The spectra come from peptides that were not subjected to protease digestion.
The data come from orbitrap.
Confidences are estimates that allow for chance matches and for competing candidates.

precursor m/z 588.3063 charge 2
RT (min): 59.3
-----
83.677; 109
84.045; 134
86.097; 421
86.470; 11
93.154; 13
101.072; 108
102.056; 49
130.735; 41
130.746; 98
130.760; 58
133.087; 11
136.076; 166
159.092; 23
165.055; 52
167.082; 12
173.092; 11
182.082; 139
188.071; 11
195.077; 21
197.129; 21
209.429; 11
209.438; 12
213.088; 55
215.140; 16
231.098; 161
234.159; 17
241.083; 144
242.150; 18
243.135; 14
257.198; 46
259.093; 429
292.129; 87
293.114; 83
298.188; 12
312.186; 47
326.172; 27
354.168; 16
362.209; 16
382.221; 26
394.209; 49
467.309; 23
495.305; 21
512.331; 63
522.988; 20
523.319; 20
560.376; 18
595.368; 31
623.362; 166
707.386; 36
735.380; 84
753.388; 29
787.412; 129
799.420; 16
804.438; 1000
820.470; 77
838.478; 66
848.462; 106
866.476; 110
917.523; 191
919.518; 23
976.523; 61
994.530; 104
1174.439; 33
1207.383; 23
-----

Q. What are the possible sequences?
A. EEIPRQLQY
Estimated confidence: 99%
Other contenders: none in contention

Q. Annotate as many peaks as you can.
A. y1+ 182.082; y5+ 707.386; y6+ 804.438; y7+ 917.523; b2+ 259.093; b6+ 753.388; b7+ 866.476; b8+ 994.530; y2-H2O+ 292.129; y2-NH3+ 293.114; y6-NH3+ 787.412; y6-NH3++ 394.209; b2-H2O+ 241.083; b3-H2O+ 354.168; b6-H2O+ 735.380; b7-H2O+ 848.462; b8-H2O+ 976.523; a1+ 102.056; a2+ 231.098; a7+ 838.478; internal EI-CO 215.140; internal QL 242.150; internal EI 243.135; internal PRQ 382.221; internal IPRQ 495.305; internal PRQLQ 623.362; Imm-E-H2O 84.045; Imm-L/I 86.097; Imm-Q 101.072; Imm-Y 136.076

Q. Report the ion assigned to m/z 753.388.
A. The peak at m/z 753.388 is b6+: the first 6 residues (EEIPRQ), charge 1+.

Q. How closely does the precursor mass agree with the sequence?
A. The theoretical m/z is 588.3064, which gives an error of -0.2 ppm.

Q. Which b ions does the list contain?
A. b2, b6, b7 and b8.

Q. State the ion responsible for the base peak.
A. Identity of m/z 804.438: y6+ - the last 6 residues (PRQLQY), charge 1+.